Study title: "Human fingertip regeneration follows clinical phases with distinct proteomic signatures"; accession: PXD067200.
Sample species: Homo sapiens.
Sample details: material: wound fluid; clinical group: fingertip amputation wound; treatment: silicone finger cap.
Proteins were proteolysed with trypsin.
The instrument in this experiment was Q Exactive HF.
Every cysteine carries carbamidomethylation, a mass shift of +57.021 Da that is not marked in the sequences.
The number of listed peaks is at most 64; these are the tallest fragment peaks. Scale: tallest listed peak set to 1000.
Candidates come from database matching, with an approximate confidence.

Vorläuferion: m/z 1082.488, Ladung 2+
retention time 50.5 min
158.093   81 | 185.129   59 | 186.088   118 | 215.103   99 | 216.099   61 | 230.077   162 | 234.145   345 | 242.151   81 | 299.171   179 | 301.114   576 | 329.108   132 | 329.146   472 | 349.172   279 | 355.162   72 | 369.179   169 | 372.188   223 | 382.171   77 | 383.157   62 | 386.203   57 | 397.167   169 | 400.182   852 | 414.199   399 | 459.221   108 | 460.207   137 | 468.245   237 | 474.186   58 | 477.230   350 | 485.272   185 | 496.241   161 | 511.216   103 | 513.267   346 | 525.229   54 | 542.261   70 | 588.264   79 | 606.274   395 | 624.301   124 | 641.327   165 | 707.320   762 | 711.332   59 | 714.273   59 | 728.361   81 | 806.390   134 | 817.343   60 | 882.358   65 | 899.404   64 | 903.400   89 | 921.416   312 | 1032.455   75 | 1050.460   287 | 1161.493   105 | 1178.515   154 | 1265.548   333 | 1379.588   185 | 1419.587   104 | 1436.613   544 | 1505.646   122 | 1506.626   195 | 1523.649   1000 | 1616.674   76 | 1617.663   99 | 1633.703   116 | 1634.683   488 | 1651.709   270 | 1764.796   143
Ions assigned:
234.145	y2 +SK
349.172	y3 +D
477.230	y4 +Q
606.274	y5 +E
707.320	y6 +T
806.390	y7 +V
921.416	y8 +S[Formyl]
1050.460	y9 +E
1178.515	y10 +Q
1265.548	y11 +S
1379.588	y12 +N
1436.613	y13 +G
1523.649	y14 +S
1651.709	y15 +Q
1764.796	y16 +L
215.103	b2 +VD
329.146	b3 +N
400.182	b4 +A
513.267	b5 +L
641.327	b6 +Q
728.361	b7 +S
459.221	y4-H2O
460.207	y4-NH3
588.264	y5-H2O
903.400	y8-H2O
1032.455	y9-H2O
1161.493	y10-NH3
1419.587	y13-NH3
1505.646	y14-H2O
1506.626	y14-NH3
1633.703	y15-H2O
1634.683	y15-NH3
817.343	y15-H2O++
382.171	b4-H2O
383.157	b4-NH3
496.241	b5-NH3
624.301	b6-NH3
711.332	b7-NH3
372.188	a4
485.272	a5
158.093	int(NA-CO)
185.129	int(AL)
186.088	int(NA)
216.099	int(QS)
230.077	int(DN)
242.151	int(LQ)
299.171	int(NAL)
301.114	int(DNA)
386.203	int(LQSG)
414.199	int(DNAL)
474.186	int(TEQD)
Candidate: VDNALQSGNSQES[Formyl]VTEQDSK, fairly confident
Molecular formula: C85H138N26O40
Monoisotopic mass: 2162.9564 Da
Explained intensity: 90%
Stretches of unproven order: V1-D2, S19-K20